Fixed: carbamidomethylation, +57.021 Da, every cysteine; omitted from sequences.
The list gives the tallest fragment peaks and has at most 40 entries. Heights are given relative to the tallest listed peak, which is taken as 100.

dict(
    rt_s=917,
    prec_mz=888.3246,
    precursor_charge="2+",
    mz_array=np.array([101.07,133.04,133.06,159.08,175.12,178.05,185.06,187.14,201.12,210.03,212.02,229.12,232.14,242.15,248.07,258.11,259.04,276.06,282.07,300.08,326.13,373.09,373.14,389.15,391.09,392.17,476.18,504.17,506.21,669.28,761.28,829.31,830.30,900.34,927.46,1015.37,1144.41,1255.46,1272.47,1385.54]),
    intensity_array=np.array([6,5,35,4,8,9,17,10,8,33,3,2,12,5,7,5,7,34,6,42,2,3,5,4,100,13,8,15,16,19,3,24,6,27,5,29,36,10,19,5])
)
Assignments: 101.07 [imm. Q], 133.04 [imm. C(cam)], 175.12 [y1], 201.12 [internal DL-CO], 229.12 [internal DL], 232.14 [y2], 242.15 [internal LQ], 248.07 [a2], 258.11 [internal QE], 276.06 [b2], 373.14 [internal QED], 389.15 [internal CDL], 391.09 [b3], 392.17 [y3], 476.18 [a4], 504.17 [b4], 506.21 [y4], 669.28 [y5], 761.28 [b6], 829.31 [y6], 900.34 [y7], 1015.37 [y8], 1144.41 [y9], 1255.46 [y10-NH3], 1272.47 [y10]
Rank 1: DCDLQEDACYNCGR (confident, 99%)
Error: +0.1 ppm
Matched intensity: 69%
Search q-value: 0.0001
Protein match: CCHC-type zinc finger nucleic acid binding protein (CNBP, P62633)
Position in protein: 66-79
Protein's organism: Homo sapiens
Order not shown by the fragments: D1-C2

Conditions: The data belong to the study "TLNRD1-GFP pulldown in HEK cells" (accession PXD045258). Sample from Homo sapiens. Recorded for this sample: strain: HEK293T; material: cell lysate; genotype: transient expression of GFP-TLNRD1; treatment: GFP-TLNRD1 bait; medium: DMEM with 10% fetal bovine serum; extract: GFP-Trap pulldown. Protein cleavage by trypsin. Instrument: Orbitrap Fusion Lumos; fragmentation: HCD.